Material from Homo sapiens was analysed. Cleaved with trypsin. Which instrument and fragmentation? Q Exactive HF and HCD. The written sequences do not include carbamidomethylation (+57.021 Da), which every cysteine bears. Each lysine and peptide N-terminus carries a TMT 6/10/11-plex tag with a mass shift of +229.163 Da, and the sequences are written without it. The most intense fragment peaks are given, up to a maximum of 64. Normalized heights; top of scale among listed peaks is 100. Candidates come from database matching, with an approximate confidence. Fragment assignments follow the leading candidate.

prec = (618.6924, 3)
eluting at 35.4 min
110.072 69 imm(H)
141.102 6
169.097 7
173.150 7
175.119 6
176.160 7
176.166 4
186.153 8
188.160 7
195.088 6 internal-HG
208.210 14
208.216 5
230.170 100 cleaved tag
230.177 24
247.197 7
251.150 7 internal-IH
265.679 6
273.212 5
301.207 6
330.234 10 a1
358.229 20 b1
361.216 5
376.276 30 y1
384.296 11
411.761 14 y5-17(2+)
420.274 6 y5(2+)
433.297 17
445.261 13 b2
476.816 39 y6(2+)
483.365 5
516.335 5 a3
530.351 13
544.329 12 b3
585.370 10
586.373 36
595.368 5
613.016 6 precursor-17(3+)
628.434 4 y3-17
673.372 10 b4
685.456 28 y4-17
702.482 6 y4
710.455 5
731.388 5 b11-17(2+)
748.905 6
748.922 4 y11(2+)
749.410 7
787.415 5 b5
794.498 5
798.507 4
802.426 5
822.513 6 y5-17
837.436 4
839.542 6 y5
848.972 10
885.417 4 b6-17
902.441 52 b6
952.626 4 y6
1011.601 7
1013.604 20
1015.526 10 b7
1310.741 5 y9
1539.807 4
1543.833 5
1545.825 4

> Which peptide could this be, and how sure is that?
QSVENDIHGLRK
How sure: 99%
Runners-up: none found

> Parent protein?
Keratin, type I cytoskeletal 18 (KRT18, P05783), residues 176 to 187.